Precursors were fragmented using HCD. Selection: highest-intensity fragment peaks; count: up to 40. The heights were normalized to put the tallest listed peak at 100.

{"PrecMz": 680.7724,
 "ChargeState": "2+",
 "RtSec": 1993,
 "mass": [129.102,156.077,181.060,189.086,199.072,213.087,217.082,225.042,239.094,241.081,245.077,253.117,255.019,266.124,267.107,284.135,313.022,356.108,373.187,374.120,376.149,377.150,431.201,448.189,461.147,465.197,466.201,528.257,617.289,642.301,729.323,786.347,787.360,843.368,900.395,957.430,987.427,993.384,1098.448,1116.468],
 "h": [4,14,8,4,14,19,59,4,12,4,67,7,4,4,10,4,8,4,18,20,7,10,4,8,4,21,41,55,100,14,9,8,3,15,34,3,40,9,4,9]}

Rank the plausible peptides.
DEESGGGSNPFQH 0.99

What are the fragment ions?
y1 +H (156.077); y2 +Q (284.135); y3 +F (431.201); y4 +P (528.257); y5 +N (642.301); y6 +S (729.323); y7 +G (786.347); y8 +G (843.368); y9 +G (900.395); y10 +S (987.427); y11 +E (1116.468); b2 +DE (245.077); b3 +E (374.120); b4 +S (461.147); y2-H2O (266.124); y2-NH3 (267.107); y11-H2O (1098.448); b3-H2O (356.108); a2 (217.082); int PFQ (373.187)